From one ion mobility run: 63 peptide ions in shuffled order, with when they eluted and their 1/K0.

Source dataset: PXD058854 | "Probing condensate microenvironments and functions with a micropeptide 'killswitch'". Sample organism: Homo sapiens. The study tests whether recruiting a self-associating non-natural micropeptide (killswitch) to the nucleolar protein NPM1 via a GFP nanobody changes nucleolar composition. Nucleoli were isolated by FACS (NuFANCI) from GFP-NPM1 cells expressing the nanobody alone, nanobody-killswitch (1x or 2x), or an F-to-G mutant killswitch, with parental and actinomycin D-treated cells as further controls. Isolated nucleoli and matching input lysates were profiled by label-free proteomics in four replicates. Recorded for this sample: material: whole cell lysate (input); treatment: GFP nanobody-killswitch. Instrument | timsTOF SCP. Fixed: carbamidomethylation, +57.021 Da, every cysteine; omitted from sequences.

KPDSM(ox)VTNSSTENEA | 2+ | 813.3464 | 14.6 min | 1.021
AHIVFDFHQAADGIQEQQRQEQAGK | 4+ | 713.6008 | 33.5 min | 0.971
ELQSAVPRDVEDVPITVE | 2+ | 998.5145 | 41.5 min | 1.194
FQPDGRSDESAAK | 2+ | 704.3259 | 11.6 min | 0.965
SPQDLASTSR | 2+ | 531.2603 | 13.7 min | 0.857
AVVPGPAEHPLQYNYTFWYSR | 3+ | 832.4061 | 44.9 min | 0.967
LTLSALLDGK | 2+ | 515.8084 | 43.8 min | 0.849
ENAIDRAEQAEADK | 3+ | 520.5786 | 18.7 min | 0.800
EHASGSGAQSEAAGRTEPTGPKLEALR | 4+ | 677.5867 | 20.8 min | 0.988
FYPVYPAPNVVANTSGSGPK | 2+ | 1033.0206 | 39.6 min | 1.228
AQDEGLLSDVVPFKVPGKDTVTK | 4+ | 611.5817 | 44.7 min | 0.891
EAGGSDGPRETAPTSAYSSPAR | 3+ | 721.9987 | 16.6 min | 0.896
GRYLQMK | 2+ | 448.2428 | 14.7 min | 0.822
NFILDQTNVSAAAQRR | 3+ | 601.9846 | 32.2 min | 0.908
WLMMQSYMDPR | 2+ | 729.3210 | 44.6 min | 1.025
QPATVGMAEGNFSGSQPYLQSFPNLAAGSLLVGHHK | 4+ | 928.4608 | 51.9 min | 1.061
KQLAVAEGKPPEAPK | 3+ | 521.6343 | 16.4 min | 0.916
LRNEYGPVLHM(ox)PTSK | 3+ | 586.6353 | 28.1 min | 0.881
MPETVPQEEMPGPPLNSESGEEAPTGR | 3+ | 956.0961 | 36.4 min | 1.003
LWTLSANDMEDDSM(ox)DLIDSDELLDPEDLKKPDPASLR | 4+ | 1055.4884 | 55.3 min | 1.128
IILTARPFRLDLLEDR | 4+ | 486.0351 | 47.4 min | 0.796
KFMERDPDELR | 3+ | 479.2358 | 18.0 min | 0.775
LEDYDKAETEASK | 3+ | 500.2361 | 14.0 min | 0.824
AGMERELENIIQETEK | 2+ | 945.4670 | 44.8 min | 1.195
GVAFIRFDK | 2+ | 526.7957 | 32.9 min | 0.878
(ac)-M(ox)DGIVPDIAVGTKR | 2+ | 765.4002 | 38.3 min | 1.087
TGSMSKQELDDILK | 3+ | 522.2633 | 32.8 min | 0.790
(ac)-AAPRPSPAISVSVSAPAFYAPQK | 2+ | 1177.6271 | 43.9 min | 1.301
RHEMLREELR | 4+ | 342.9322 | 14.0 min | 0.685
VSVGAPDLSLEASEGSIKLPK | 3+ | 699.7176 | 42.0 min | 0.971
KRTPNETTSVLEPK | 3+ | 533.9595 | 15.4 min | 0.801
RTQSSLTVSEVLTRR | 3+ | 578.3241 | 28.1 min | 0.892
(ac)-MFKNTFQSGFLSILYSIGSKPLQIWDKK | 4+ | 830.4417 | 63.8 min | 1.057
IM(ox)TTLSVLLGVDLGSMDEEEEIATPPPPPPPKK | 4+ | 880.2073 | 58.4 min | 1.136
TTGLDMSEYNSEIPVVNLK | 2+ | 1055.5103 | 46.4 min | 1.194
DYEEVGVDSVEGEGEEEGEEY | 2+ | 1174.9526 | 35.0 min | 1.212
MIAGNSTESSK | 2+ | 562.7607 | 12.5 min | 0.911
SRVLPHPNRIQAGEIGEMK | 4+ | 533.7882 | 24.2 min | 0.926
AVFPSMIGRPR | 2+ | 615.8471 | 31.6 min | 0.958
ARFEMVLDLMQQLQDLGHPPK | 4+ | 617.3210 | 61.9 min | 0.850
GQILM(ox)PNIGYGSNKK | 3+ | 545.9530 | 26.5 min | 0.856
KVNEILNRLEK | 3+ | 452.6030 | 24.9 min | 0.757
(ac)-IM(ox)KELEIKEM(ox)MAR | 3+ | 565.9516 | 14.0 min | 0.857
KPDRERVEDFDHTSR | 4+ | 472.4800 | 12.3 min | 0.768
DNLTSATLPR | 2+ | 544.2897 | 25.7 min | 0.875
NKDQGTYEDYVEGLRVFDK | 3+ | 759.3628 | 40.5 min | 0.988
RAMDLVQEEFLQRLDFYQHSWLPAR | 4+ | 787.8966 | 55.5 min | 0.974
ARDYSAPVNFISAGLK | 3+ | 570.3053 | 40.3 min | 0.854
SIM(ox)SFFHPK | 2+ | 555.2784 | 30.0 min | 0.895
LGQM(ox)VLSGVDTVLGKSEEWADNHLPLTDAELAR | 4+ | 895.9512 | 58.3 min | 1.065
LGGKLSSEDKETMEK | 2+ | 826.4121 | 13.8 min | 1.082
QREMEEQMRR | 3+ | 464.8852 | 11.2 min | 0.760
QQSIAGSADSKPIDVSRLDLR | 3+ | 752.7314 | 33.7 min | 1.015
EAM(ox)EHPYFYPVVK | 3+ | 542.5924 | 33.1 min | 0.889
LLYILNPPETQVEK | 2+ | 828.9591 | 43.9 min | 1.094
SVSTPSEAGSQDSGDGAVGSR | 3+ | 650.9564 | 15.1 min | 0.908
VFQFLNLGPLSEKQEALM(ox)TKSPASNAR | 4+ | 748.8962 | 58.2 min | 1.007
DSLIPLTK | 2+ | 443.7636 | 27.2 min | 0.757
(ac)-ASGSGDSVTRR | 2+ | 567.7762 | 11.4 min | 0.914
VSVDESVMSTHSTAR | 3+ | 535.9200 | 20.8 min | 0.835
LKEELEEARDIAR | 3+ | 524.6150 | 23.1 min | 0.839
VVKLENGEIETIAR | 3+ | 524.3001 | 29.8 min | 0.810
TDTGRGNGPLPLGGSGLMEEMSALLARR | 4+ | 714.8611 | 59.1 min | 0.934